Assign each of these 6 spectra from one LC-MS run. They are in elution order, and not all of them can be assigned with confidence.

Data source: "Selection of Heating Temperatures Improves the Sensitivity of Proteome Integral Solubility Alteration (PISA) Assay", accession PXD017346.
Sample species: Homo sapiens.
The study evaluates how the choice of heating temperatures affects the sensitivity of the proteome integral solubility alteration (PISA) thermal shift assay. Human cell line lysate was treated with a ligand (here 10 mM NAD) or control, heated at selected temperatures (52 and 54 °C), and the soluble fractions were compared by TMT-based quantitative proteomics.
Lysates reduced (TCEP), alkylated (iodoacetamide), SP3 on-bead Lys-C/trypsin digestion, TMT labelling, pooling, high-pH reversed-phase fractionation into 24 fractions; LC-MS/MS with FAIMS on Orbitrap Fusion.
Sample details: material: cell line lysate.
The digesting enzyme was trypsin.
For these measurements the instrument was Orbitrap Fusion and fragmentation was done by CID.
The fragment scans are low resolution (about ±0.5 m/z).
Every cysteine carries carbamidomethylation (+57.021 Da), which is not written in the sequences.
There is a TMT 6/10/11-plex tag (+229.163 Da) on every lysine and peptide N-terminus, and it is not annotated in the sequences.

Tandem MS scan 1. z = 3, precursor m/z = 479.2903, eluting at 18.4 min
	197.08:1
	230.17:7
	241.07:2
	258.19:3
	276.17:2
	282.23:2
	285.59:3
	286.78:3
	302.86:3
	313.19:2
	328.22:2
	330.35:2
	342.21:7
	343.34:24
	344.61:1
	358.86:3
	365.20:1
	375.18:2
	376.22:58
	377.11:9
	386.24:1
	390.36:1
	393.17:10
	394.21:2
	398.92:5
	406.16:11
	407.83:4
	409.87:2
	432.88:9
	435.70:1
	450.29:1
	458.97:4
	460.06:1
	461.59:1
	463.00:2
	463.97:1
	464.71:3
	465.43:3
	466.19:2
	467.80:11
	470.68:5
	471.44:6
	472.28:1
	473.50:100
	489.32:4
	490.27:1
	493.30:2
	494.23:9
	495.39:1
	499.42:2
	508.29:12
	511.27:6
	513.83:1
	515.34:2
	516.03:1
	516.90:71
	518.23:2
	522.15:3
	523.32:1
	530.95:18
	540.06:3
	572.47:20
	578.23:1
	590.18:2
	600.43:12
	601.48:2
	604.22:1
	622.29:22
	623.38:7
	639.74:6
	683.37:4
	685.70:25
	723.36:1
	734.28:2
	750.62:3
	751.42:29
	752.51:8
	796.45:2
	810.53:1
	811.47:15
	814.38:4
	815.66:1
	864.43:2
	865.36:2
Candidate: YTQELT(-18.01)LK
Conf.: probable, 90%
Chemical formula: C61[13C]8H112N12[15N]2O18; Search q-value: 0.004; Protein match: Integrin alpha-6 (ITGA6, P23229)
Labelled peaks: 473.50 prec-H2O 3+, 376.22 y1, 751.42 b4, 343.34 y4 2+, 622.29 b3, 572.47 y3, 530.95 b7 2+, 393.17 b1, 377.11 y1 iso1, 432.88 b5 2+, 494.23 b2, 752.51 b4 iso1, 623.38 b3 iso1, 489.32 y2, 407.83 y5 2+, 864.43 b5, 394.21 b1 iso1, 490.27 y2 iso1, 495.39 b2 iso1

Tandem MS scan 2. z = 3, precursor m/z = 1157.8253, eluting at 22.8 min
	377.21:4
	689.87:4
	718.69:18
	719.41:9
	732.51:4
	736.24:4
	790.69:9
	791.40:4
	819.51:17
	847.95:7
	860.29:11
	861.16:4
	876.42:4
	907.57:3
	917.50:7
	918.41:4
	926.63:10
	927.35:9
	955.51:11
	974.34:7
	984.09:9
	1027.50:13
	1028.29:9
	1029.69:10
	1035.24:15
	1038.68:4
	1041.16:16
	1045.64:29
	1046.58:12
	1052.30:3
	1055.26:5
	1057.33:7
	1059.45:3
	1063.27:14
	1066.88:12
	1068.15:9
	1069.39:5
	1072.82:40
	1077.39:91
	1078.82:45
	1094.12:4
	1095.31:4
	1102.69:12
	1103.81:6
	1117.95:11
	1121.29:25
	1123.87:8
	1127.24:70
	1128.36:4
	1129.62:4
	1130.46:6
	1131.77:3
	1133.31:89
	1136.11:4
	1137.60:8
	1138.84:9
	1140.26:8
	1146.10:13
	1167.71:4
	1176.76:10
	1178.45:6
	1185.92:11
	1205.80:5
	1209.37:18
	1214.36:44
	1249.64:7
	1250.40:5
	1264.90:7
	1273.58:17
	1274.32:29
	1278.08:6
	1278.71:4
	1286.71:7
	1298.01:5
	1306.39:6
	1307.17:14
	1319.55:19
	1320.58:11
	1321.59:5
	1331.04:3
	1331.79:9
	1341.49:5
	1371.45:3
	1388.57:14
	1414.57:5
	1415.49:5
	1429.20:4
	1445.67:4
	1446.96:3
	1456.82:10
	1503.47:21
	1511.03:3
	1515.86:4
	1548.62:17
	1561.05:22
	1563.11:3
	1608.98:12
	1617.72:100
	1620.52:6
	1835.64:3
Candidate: FPSGNQGGAGPSQGSGGGTGGSVYTEDNDDDLYG, carrying a sodium ion in place of a proton (+21.982 Da) at an undetermined site
Conf.: uncertain, 40%
Labelled peaks: 1077.39 y9, 1045.64 b9, 1561.05 b31 2+, 1503.47 b30 2+, 1273.58 b26 2+, 1388.57 b28 2+, 1027.50 b9-H2O, 1046.58 b9 iso1, 1102.69 b10, 860.29 b6, 917.50 b7, 1286.71 b12, 974.34 b8, 1178.45 y10, 1103.81 b10 iso1, 1341.49 y11, 1415.49 b13 iso1, 1414.57 b13, 918.41 b7 iso1, 732.51 b5, 861.16 b6 iso1, 377.21 b1, 1445.67 b29 2+, 1331.04 b27 2+, 1059.45 y9-H2O

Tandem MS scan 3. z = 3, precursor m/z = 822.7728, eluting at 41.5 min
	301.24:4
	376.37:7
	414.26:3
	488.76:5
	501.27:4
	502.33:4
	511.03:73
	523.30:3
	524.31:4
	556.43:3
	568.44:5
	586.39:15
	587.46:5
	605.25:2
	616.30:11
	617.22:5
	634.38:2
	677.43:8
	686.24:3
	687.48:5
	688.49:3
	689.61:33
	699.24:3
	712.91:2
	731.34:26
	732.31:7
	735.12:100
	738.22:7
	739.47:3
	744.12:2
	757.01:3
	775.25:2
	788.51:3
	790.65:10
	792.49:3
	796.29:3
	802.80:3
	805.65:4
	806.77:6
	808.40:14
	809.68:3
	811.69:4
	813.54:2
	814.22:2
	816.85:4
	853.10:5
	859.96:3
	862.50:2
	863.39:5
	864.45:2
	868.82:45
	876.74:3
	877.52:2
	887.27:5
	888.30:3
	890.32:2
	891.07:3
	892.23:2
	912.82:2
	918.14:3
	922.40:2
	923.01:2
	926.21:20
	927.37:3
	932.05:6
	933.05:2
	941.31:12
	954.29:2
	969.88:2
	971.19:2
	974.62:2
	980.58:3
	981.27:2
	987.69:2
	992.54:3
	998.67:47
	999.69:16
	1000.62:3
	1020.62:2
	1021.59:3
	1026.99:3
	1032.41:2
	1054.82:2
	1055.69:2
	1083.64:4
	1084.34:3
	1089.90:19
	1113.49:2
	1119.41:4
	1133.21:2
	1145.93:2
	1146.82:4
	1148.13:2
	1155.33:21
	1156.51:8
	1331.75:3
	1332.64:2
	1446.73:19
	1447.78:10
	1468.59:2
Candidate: unassigned

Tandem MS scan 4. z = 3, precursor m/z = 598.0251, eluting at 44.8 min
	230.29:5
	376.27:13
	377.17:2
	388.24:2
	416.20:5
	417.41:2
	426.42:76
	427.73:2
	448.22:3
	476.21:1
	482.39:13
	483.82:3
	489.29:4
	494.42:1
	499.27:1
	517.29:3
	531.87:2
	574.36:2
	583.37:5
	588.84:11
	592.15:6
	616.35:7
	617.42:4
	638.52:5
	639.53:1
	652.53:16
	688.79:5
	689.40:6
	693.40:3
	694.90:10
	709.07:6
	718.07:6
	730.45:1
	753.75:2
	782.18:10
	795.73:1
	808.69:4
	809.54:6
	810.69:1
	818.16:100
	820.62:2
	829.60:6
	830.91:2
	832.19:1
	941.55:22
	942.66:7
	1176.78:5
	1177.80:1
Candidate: GETVPLDVLQIK with a sodium ion in place of a proton (+21.982 Da) (unlocalised)
Conf.: probable, 90%
Protein match: Acylglycerol kinase, mitochondrial (AGK, Q53H12)
Labelled peaks: 652.53 b10 2+, 482.39 b7 2+, 376.27 y1, 616.35 b4, 829.60 y5, 689.40 y10 2+, 592.15 prec-H2O 3+, 709.07 b11 2+, 638.52 y9 2+, 416.20 b2, 1176.78 y8, 517.29 b3, 483.82 y6 2+, 377.17 y1 iso1, 1177.80 y8 iso1

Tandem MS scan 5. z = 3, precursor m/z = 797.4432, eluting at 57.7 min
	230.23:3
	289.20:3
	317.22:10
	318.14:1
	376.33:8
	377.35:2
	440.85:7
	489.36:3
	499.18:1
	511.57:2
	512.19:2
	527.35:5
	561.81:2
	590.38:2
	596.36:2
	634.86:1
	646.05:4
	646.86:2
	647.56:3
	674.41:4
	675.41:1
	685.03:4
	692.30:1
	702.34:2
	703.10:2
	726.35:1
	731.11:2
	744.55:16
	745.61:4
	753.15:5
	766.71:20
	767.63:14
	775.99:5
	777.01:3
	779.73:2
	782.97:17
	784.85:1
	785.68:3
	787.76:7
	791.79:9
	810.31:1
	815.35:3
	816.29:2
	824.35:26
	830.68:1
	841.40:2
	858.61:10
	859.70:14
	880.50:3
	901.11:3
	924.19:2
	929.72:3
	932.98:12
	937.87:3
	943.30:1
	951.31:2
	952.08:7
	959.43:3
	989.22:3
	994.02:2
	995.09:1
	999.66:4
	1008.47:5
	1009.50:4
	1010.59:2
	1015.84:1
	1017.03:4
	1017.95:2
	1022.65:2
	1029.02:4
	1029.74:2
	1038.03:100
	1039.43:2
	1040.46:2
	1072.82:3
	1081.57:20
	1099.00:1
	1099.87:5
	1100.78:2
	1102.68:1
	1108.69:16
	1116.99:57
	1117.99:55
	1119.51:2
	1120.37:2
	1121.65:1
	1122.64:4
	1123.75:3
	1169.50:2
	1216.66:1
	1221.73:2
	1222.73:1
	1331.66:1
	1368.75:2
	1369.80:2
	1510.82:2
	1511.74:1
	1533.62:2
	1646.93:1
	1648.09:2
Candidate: none found

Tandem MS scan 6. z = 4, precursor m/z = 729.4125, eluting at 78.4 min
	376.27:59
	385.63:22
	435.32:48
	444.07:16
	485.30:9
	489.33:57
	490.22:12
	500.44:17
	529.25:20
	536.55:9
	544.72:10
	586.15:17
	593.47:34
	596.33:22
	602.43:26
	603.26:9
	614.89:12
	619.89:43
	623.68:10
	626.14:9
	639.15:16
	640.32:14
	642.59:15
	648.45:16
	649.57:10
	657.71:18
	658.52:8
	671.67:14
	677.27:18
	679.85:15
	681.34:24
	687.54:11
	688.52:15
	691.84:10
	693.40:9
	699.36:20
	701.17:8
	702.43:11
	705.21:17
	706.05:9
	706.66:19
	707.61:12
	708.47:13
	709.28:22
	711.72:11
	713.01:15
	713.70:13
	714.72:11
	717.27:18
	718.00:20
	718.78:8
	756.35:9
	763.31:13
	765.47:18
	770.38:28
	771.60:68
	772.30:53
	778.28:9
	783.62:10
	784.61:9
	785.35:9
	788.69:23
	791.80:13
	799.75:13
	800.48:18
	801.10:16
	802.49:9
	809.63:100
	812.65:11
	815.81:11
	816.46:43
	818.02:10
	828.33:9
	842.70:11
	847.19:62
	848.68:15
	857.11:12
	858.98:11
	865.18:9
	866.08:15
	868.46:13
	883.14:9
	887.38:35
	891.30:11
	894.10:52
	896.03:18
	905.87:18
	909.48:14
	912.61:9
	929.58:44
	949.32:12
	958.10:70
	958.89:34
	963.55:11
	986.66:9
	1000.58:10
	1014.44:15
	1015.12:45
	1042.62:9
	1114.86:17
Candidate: DDQVTVIGAGVTLHEALAAAELLK with a sodium ion in place of a proton (+21.982 Da) (unlocalised)
Conf.: probable, 90%
Protein match: Transketolase (TKT, P29401)
Labelled peaks: 809.63 b14-H2O 2+, 958.10 y17 2+, 376.27 y1, 489.33 y2, 894.10 b15 2+ or y15 2+, 929.58 b16 2+ or y16 2+, 816.46 y13 2+, 887.38 b6, 770.38 b5-H2O, 602.43 y3, 765.47 y12 2+, 1114.86 y20 2+, 490.22 y2 iso1, 1000.58 b7, 603.26 y3 iso1, 802.49 y5, 693.40 b12 2+